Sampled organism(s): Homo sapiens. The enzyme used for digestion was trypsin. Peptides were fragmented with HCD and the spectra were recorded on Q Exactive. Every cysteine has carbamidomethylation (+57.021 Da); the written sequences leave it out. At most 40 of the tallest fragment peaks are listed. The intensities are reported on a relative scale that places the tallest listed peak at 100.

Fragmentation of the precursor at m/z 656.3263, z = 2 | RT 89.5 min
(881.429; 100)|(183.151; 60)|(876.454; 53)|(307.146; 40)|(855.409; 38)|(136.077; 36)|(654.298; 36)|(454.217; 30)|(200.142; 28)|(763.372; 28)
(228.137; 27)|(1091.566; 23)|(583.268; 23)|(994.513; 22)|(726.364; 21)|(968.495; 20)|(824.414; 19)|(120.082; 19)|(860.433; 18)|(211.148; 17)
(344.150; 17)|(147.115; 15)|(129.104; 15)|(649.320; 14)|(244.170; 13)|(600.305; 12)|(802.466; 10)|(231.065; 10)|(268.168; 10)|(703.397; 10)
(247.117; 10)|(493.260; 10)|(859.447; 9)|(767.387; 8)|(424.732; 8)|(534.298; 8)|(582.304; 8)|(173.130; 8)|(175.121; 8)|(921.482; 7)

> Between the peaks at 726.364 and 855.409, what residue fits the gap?
The spacing of 129.045 matches glutamate (E), whose residue mass is 129.043.

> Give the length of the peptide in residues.
Residue count: 11.

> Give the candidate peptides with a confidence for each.
#1 DDLLESYMGIR, almost certain, 99%

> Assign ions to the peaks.
855.409 → y7
136.077 → imm(Y)
726.364 → y6
968.495 → y8
344.150 → b3
231.065 → b2
175.121 → y1

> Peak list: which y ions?
y1, y6, y7 and y8.